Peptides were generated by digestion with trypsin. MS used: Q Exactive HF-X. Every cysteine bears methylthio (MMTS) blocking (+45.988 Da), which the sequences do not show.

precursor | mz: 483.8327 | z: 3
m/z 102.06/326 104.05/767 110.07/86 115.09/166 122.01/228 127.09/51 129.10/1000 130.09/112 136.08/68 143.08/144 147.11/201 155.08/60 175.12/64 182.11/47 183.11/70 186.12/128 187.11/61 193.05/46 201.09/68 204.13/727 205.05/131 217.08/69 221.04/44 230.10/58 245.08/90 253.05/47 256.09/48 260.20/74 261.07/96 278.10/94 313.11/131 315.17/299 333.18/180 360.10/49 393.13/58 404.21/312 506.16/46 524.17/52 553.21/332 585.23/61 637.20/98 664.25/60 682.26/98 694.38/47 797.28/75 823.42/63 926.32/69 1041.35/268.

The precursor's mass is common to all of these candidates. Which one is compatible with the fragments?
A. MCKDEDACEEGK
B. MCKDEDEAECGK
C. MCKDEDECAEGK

Final answer: C, MCKDEDECAEGK.

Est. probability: 99%
Assigned peaks:
ion	m/z
y1	147.11
y2	204.13
y3	333.18
y4	404.21
y5	553.21
y6	682.26
y7	797.28
y8	926.32
y9	1041.35
y10²⁺	585.23
b4	524.17
y1-H2O	129.10
y1-NH3	130.09
y2-H2O	186.12
y2-NH3	187.11
y3-H2O	315.17
y6-H2O	664.25
b4-H2O	506.16
a2	253.05
CA-CO internal	193.05
AE internal	201.09
DE-CO internal	217.08
CA internal	221.04
DE internal	245.08
CK internal	278.10
DED internal	360.10
CKD internal	393.13
imm. E	102.06
imm. M	104.05